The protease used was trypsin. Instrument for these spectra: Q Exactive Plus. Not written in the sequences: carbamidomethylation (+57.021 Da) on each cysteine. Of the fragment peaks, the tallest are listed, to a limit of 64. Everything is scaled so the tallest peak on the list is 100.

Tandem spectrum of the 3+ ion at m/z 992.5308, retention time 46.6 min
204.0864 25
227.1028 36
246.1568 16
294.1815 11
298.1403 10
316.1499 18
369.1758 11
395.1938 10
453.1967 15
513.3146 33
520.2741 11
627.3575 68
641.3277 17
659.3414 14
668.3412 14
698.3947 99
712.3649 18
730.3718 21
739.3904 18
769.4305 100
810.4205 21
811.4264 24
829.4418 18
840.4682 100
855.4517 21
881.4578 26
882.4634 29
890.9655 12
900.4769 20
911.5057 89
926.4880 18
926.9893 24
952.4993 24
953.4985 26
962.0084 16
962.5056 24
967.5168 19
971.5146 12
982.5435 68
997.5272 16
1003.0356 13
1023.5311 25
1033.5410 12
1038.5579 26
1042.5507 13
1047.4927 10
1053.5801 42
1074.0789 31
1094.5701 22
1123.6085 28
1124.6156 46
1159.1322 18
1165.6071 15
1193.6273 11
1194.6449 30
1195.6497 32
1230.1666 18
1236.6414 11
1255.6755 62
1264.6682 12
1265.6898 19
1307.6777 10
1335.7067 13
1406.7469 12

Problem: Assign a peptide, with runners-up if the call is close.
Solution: SSISAAAAAVAAAGRPTANAAAAAAAAAANPAVAR
Reliability: 99%
Could also be: none

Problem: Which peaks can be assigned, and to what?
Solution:
- y2 +AR, 246.1568
- y5 +PAV, 513.3146
- y6 +N, 627.3575
- y7 +A, 698.3947
- y8 +A, 769.4305
- y9 +A, 840.4682
- y10 +A, 911.5057
- y11 +A, 982.5435
- y12 +A, 1053.5801
- y13 +A, 1124.6156
- y14 +A, 1195.6497
- y22 2+, 967.5168
- y23 2+ +A, 1003.0356
- y24 2+ +A, 1038.5579
- y25 2+ +A, 1074.0789
- y26 2+ +V, 1123.6085
- y27 2+ +A, 1159.1322
- y28 2+ +A, 1194.6449
- y29 2+ +A, 1230.1666
- y30 2+ +A, 1265.6898
- b8, 659.3414
- b9 +A, 730.3718
- b10 +V, 829.4418
- b11 +A, 900.4769
- b12 +A, 971.5146
- b13 +A, 1042.5507
- b15 +GR, 1255.6755
- b20 2+, 855.4517
- b21 2+ +A, 890.9655
- b22 2+ +A, 926.4880
- b23 2+ +A, 962.0084
- b24 2+ +A, 997.5272
- b8-H2O, 641.3277
- b9-H2O, 712.3649
- b10-H2O, 811.4264
- b11-H2O, 882.4634
- b12-H2O, 953.4985
- b16-NH3, 1335.7067
- b32-NH3 2+, 1307.6777
- b22 2+ 13C, 926.9893
- b23 2+ 13C, 962.5056

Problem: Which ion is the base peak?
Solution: m/z 840.4682 corresponds to y9, i.e. the last 9 residues (AAANPAVAR), charge 1+.

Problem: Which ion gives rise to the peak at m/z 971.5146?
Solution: m/z 971.5146 is identified as b12, representing the first 12 residues (SSISAAAAAVAA), charge 1+.